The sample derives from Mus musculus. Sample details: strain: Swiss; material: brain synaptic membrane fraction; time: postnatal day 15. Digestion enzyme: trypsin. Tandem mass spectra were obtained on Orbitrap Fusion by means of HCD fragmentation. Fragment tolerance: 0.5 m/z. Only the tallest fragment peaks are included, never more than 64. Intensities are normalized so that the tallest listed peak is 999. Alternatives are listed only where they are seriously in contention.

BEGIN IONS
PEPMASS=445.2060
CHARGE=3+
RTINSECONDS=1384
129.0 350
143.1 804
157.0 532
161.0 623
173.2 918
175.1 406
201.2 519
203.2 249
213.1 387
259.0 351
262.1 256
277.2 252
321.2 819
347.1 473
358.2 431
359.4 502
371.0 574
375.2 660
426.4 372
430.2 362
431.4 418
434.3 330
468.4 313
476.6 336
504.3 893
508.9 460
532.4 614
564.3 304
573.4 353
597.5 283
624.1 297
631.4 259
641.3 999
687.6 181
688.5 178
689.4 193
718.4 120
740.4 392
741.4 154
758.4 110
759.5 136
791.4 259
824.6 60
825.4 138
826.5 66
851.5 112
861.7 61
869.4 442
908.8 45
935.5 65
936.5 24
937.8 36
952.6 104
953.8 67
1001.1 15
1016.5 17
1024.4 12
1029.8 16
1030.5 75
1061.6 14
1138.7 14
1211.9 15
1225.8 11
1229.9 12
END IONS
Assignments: 175.1 -> y1 +R; 262.1 -> y2 +S; 375.2 -> y3 +L; 504.3 -> y4 +E; 641.3 -> y5 +H; 321.2 -> y5++; 740.4 -> y6 +V; 371.0 -> y6++; 869.4 -> y7 +E; 1016.5 -> y8 +M[+15.9949]; 508.9 -> y8++; 573.4 -> y9++ +E; 624.1 -> y10++ +T; 347.1 -> b6++; 157.0 -> y1-H2O; 851.5 -> y7-H2O; 161.0 -> a2; 741.4 -> y6 iso1
Top candidate: STEM[+15.9949]EVHELSR [0.99]
Theoretical neutral mass: 1332.5980 Da; Mass error: -1.4 ppm; Matched intensity: 45%; Cleavages seen: 10 of 10; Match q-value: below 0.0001; Protein match: Phosphatase and actin regulator 1 (Phactr1, Q2M3X8); Position in protein: 562-572; Species: Mus musculus; Order taken from the database: none